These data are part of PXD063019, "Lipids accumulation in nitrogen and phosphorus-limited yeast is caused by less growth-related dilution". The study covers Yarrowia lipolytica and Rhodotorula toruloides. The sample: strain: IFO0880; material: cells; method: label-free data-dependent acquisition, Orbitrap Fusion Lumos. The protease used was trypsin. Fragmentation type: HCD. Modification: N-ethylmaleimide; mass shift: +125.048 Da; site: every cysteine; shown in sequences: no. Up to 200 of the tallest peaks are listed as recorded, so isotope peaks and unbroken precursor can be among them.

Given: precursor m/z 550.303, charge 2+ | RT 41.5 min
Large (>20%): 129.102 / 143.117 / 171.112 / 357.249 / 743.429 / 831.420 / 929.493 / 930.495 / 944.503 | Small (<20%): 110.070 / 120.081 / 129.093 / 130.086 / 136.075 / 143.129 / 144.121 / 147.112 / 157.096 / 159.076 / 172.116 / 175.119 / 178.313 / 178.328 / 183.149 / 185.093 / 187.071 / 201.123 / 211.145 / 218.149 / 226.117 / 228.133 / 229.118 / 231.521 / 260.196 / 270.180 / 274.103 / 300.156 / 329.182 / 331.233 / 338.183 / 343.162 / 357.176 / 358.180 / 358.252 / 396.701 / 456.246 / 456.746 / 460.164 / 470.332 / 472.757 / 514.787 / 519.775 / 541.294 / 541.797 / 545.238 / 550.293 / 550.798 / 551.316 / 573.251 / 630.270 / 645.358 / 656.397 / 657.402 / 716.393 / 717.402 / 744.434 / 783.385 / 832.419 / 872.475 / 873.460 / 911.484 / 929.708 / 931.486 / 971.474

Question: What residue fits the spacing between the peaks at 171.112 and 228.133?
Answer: The two peaks differ by 57.021; this matches glycine (G), residue mass 57.021.

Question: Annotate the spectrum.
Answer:
- y1 +K, 147.11
- y2 +I, 260.20
- y3 +P, 357.25
- y4 +I, 470.33
- y6 +GE, 656.40
- y7 +S, 743.43
- y8 +E, 872.48
- y9 +G, 929.49
- y10++ +V, 514.79
- b2 +AV, 171.11
- b3 +G, 228.13
- b4 +E, 357.18
- b7 +SGE, 630.27
- y1-H2O, 129.10
- y1-NH3, 130.09
- y9-H2O, 911.48
- y9-H2O++, 456.25
- a2, 143.12
- a4, 329.18
- precursor-H2O++, 541.29
- internal VG, 157.10
- internal GE-CO, 159.08
- internal IP-CO, 183.15
- internal GE, 187.07
- internal IP, 211.15
- internal GES, 274.10
- internal GEI, 300.16
- a2 iso1, 144.12
- b2 iso1, 172.12
- y3 iso1, 358.25
- y9-H2O++ iso1, 456.75
- precursor-H2O++ iso1, 541.80
- y6 iso1, 657.40
- y7 iso1, 744.43
- y9 iso1, 930.50

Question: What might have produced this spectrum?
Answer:
1. AVGESGEIPIK | confident

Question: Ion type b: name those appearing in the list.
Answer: b2, b3, b4 and b7.

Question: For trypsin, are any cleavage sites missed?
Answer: No.

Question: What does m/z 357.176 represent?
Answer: The identity of the m/z 357.176 peak is b4: the first 4 residues (AVGE), charge 1+.